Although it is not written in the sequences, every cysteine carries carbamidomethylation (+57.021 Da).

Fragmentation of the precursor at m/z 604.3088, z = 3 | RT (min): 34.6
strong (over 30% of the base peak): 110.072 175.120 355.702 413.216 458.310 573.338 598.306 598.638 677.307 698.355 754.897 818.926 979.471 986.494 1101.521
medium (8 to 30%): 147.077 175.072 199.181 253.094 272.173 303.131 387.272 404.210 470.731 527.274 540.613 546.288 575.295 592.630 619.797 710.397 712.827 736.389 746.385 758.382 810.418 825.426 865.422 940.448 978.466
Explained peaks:
175.120,y1 +R
387.272,y3 +VL
458.310,y4 +A
573.338,y5 +D
710.397,y6 +H
355.702,y6^2
825.426,y7 +D
413.216,y7^2
940.448,y8 +D
470.731,y8^2
527.274,y9^2 +I
698.355,y12^2 +GRE
754.897,y13^2 +L
818.926,y14^2 +Q
546.288,y14^3
575.295,y15^3 +S
175.072,b2 +SS
303.131,b3 +Q
758.382,b7
986.494,b9 +ID
1101.521,b10 +D
619.797,b11^2 +H
677.307,b12^2 +D
712.827,b13^2 +A
404.210,y7-H2O^2
746.385,y13-NH3^2
810.418,y14-NH3^2
147.077,a2
598.306,parent-H2O^3
598.638,parent-NH3^3
253.094,int(DH)
110.072,H immonium
Peptide: SSQLGREIDDHDAVLR
Est. probability: 0.99
Calculated monoisotopic mass: 1809.8969 Da; Precursor error: +4.2 ppm; Backbone bonds with an ion: 12 of 15; Source protein: Beta-galactoside alpha-2,6-sialyltransferase 1 (ST6GAL1, P15907); Precursor neutral mass: 1809.905 Da

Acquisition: Sample: Homo sapiens. Protein digestion was performed with trypsin. Fragmentation method: HCD.